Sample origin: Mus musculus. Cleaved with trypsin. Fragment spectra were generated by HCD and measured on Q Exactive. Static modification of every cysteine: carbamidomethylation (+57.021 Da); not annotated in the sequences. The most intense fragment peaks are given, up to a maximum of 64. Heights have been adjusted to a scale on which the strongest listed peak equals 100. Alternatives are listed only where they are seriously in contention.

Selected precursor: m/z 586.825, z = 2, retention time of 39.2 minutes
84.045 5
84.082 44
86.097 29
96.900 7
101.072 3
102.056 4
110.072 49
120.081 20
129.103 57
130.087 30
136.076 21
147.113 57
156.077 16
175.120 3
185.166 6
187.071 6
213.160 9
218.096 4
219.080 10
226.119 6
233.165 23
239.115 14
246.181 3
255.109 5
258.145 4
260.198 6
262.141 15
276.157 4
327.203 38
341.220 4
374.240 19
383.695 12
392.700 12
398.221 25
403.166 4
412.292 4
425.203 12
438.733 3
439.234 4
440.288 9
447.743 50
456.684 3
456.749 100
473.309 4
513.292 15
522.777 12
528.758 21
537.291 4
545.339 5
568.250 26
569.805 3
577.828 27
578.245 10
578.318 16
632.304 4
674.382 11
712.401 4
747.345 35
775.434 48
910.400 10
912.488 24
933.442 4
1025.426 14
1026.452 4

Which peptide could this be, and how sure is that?
* FLHTEIREK: very high, 99%

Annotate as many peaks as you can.
84.045 imm E-H2O, 84.082 imm K-NH3, 86.097 imm L/I, 102.056 imm E, 110.072 imm H, 120.081 imm F, 129.103 y1-H2O, 130.087 y1-NH3, 147.113 y1, 233.165 a2, 239.115 int(HT), 258.145 y2-H2O, 276.157 y2, 398.221 b3, 447.743 y7-H2O++, 456.749 y7++, 513.292 y8++, 545.339 y4, 577.828 prec-H2O++, 578.318 prec-NH3++, 674.382 y5, 775.434 y6, 912.488 y7

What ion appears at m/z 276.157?
For m/z 276.157, the assignment is y2: the last 2 residues (EK), charge 1+.

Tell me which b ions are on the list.
b3.

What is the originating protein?
Presequence protease, mitochondrial (Pitrm1, Q8K411), residues 893 to 901.